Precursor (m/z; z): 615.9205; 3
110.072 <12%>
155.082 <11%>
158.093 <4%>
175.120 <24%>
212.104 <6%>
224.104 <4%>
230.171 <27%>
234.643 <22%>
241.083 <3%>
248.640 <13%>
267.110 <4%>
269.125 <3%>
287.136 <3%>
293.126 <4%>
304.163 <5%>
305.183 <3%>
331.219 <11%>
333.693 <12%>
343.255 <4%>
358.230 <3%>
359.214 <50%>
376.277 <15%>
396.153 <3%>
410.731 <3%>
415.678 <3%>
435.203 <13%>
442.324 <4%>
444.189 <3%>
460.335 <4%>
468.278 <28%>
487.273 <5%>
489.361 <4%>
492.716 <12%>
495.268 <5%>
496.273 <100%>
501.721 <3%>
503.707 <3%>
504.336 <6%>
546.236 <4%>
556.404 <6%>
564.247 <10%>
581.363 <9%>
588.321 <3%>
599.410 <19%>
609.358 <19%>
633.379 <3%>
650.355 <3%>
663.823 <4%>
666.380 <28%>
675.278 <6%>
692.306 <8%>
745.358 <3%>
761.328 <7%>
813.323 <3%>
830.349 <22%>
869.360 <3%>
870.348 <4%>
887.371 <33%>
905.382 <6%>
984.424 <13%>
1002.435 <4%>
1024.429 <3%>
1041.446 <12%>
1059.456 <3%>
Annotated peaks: 496.273 [b2], 359.214 [b1], 666.380 [b4], 468.278 [a2], 230.171 [whole tag], 175.120 [y1], 609.358 [b3], 435.203 [y3], 248.640 [b2++], 110.072 [Imm-H], 333.693 [b4++], 155.082 [internal GP], 331.219 [a1], 564.247 [y4], 581.363 [a3], 692.306 [y5], 761.328 [y6-H3PO4], 212.104 [internal GPG], 675.278 [y5-NH3], 304.163 [y2], 158.093 [y1-NH3], 546.236 [y4-H2O], 305.183 [b3++], 287.136 [y2-NH3], 410.731 [b6++]
Potential peptides:
* [TMT6plex]-EHLGPGS[Phospho]S[Phospho]QEMER (99%)
PTMs: a TMT 6/10/11-plex tag on the N-terminus, phosphorylation on S7 and phosphorylation on S8
Matched intensity: 61%
Cleavages seen: 10 of 12
Organism: Mus musculus
Precursor neutral mass: 1844.740 Da
Order not fixed by the main ion series: P5-G6

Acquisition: The analysed material came from Mus musculus. Experimental condition: strain: C57BL/6J; material: pancreatic islets.